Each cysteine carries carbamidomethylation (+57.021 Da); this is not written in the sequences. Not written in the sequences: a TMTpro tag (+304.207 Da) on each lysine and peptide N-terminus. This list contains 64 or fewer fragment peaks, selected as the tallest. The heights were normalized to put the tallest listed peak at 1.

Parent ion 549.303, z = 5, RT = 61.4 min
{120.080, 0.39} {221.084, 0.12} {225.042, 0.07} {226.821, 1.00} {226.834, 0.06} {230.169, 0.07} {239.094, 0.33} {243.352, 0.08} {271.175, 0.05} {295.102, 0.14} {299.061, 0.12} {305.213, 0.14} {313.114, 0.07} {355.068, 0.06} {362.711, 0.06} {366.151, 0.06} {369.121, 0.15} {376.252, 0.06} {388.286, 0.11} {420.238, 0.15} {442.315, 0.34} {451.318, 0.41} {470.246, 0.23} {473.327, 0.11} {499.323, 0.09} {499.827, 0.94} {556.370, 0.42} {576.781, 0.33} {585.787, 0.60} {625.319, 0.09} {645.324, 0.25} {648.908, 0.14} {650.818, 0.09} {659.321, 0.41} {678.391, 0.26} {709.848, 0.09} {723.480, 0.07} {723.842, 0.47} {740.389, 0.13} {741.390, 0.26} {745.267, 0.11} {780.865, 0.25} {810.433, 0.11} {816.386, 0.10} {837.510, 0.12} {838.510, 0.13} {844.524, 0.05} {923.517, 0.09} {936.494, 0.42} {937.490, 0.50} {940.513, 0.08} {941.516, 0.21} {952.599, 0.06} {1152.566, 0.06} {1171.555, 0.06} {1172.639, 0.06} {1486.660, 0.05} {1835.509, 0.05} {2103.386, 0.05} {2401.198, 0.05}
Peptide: RFDTDSGSFENAIDKK - 99%
Mods: only the fixed ones; Formula: C102[13C]21H195N25[15N]6O38; Monoisotopic mass: 2741.4806 Da; Share of listed intensity explained: 45%; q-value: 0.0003; Protein's organism: Bdellovibrio bacteriovorus; Order taken from the database: R1-D5, S6-S8
Peak annotations: 499.827 y3^2 | 585.787 b8^2 | 723.842 b10^2 | 556.370 y4^2 | 659.321 b9^2 | 451.318 y1 | 120.080 imm(F) | 442.315 y2^2 | 576.781 b8-H2O^2 | 780.865 b11^2 | 470.246 b5^2 | 648.908 y6^2 | 305.213 intact tag | 816.386 b12^2 | 1152.566 b8-H2O

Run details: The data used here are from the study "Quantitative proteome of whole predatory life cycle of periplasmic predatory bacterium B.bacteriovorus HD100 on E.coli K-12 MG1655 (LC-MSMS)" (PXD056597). Source organism: Bdellovibrio bacteriovorus HD100. The digestion used trypsin. Acquisition instrument: Orbitrap Fusion Lumos.